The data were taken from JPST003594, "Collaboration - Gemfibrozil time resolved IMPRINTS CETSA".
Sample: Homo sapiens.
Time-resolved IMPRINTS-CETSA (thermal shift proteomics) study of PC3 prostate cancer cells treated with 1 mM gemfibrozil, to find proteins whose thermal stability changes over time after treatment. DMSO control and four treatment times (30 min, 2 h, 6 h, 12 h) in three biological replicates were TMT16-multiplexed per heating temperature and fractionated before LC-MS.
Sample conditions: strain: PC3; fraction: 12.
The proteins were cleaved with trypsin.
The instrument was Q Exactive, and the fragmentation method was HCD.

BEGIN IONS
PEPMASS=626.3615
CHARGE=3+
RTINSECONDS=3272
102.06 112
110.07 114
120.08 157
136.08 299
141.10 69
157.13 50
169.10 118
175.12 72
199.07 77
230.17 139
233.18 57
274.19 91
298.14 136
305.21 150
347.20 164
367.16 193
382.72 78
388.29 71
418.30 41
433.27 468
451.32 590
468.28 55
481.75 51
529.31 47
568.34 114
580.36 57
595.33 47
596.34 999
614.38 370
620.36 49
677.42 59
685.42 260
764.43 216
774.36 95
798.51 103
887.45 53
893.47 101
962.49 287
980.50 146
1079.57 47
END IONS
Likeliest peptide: [+304.2071]-QYPAESVLAYK[+304.2071] 99%
Modifications: a TMTpro tag on the N-terminus and a TMTpro tag on K11
Monoisotopic mass: 1876.0591 Da
Precursor error: +1.9 ppm
Explained intensity: 72%
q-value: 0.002
Protein match: NAD(P)H dehydrogenase [quinone] 1 (NQO1, P15559)
Taxon: Homo sapiens
Ions assigned:
- immonium E, 102.06
- immonium Y, 136.08
- internal PA-CO, 141.10
- internal PA, 169.10
- internal PAE, 298.14
- tag ion, 305.21
- b1, 433.27
- y1, 451.32
- a2, 568.34
- b2, 596.34
- y2, 614.38
- parent-H2O^3+, 620.36
- y3, 685.42
- b4, 764.43
- y4, 798.51
- b5, 893.47
- b6-H2O, 962.49
- b6, 980.50
- b7, 1079.57